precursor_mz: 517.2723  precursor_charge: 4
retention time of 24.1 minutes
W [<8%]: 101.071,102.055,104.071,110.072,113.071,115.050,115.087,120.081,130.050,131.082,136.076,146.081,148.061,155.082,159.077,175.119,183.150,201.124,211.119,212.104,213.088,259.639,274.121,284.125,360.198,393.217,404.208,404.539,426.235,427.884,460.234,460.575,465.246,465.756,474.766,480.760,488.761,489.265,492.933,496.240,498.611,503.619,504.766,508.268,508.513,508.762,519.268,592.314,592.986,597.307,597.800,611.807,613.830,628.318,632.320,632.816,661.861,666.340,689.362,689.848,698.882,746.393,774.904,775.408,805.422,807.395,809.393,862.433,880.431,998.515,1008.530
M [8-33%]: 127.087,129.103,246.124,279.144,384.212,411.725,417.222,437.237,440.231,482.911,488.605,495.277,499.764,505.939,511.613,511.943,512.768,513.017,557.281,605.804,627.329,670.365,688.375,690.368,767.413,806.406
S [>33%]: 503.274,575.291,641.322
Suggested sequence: SWKPRSQQPDAPLGTGANR (confidence 99%)
PTMs: none
Mass error: +7.1 ppm
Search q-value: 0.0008
Protein: Gastrin (GAST, P01350)
Organism: Homo sapiens
Order not shown by the fragments: S1-W2, K3-Q8, P9-D10, A17-N18
Fragment annotation: imm Q (101.071), int GT-CO (131.082), int GT (159.077), y1 (175.119), int PD (213.088), a2 (246.124), y5 2+ (259.639), b2 (274.121), y6-H2O 2+ (279.144), int PDA (284.125), y3 (360.198), y8-H2O 2+ (384.212), y8 2+ (393.217), b10 3+ (404.208), b10 3+ isotope (404.539), y4 (417.222), int PLGTG (426.235), b11 3+ (427.884), b12 3+ (460.234), b8 2+ (499.764), prec-H2O 4+ (512.768), prec-NH3 4+ (513.017), y6-H2O (557.281), y6 (575.291), b10 2+ (605.804), b11-H2O 2+ (632.320), b11-H2O 2+ isotope (632.816), b11 2+ (641.322), y7-H2O (670.365), y7 (688.375), prec 3+ (689.362), b12 2+ (689.848), b13 2+ (746.393), y8-H2O (767.413), b14 2+ (774.904), b14 2+ isotope (775.408), b8 (998.515)

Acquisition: The sample is from Homo sapiens. The sample: genotype: wild type. These peptides were analyzed without prior protease digestion. Data were collected on Orbitrap Exploris 480.